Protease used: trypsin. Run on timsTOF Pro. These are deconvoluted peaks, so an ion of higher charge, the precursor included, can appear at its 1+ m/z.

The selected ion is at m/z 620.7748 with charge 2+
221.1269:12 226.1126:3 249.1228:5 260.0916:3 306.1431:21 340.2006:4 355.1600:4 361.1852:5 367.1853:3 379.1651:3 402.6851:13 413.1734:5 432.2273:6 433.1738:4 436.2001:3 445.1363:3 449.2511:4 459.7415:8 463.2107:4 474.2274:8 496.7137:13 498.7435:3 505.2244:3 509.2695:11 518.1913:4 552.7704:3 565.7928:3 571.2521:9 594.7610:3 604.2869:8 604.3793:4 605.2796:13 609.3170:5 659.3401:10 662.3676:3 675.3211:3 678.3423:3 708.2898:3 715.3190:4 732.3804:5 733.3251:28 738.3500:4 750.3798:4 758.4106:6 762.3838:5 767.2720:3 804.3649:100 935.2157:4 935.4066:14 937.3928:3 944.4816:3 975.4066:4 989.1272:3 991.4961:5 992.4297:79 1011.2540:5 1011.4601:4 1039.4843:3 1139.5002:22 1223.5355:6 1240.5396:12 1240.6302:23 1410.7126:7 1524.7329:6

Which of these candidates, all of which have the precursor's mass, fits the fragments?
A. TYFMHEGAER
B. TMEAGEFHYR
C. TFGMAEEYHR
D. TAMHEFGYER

Answer: C

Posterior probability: 0.99
Interpreted peaks: 221.1269 -> a2 | 249.1228 -> b2 | 306.1431 -> b3 | 402.6851 -> y6 2+ | 496.7137 -> y8 2+ | 604.2869 -> y4 | 715.3190 -> y5-H2O | 733.3251 -> y5 | 804.3649 -> y6 | 935.4066 -> y7 | 975.4066 -> y8-NH3 | 992.4297 -> y8 | 1139.5002 -> y9 | 1240.5396 -> precursor